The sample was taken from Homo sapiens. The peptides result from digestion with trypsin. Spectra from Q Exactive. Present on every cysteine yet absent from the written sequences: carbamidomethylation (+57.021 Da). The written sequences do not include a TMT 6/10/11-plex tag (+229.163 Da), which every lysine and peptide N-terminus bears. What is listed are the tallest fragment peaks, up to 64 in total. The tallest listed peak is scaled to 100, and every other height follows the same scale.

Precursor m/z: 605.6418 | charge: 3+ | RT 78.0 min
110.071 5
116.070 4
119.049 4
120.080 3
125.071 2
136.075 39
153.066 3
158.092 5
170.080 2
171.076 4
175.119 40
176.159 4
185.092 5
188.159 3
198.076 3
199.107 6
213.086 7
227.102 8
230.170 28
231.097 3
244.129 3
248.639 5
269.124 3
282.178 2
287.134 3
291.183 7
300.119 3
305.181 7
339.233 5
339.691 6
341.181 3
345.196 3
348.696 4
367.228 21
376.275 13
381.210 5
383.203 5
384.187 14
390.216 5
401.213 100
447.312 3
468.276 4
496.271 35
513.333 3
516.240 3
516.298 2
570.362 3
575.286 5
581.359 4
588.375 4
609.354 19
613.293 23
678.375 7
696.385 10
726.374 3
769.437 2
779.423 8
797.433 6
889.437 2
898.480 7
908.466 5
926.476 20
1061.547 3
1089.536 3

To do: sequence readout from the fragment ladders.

A precursor at m/z 605.6418 with charge 3+ means a neutral mass of 1813.904 Da.

y ladder (C-terminus first), start = water + proton (19.018):
y1 175.119: +156.101 = R
y3 401.213: +226.094 = a gap that may be E + P (this step gives no order)
y4 516.240: +115.027 = D
y5 613.293: +97.053 = P
y6 726.374: +113.081 = L/I
y7 889.437: +163.063 = Y
From the end of the y ladder to the whole peptide (MH+): 925.47 = an unassigned stretch

b ions read from the N-terminal end; the starting point is a proton (1.007):
b1 367.228: +366.221 = H with the terminal +229.16
b2 496.271: +129.043 = E
b3 609.354: +113.083 = L/I
b4 696.385: +87.031 = S
b5 797.433: +101.048 = T
b6 926.476: +129.043 = E
b7 1089.536: +163.060 = Y

From these steps alone: HELSTEYLPD[226.094]R. I and L are not distinguished.

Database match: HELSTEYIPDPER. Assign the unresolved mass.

PE accounts for the 226.094 gap (calc. 226.095).
Whole peptide: calculated 1813.905 Da, measured 1813.904.

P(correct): 0.99
Identified fragments:
immonium H 110.071
immonium Y 136.075
y1-NH3 158.092
y1 175.119
internal PD-CO 185.092
internal PE-CO 199.107
internal PD 213.086
internal PE 227.102
whole tag 230.170
internal TE 231.097
b2²⁺ 248.639
y2-NH3 287.134
b3²⁺ 305.181
a1 339.233
b4-H2O²⁺ 339.691
b4²⁺ 348.696
b1 367.228
y3-H2O 383.203
y3-NH3 384.187
b5-H2O²⁺ 390.216
y3 401.213
a2 468.276
b2 496.271
y4 516.240
a3 581.359
b3 609.354
y5 613.293
b4-H2O 678.375
b4 696.385
y6 726.374
a5 769.437
b5-H2O 779.423
b5 797.433
y7 889.437
a6 898.480
b6-H2O 908.466
b6 926.476
a7 1061.547
b7 1089.536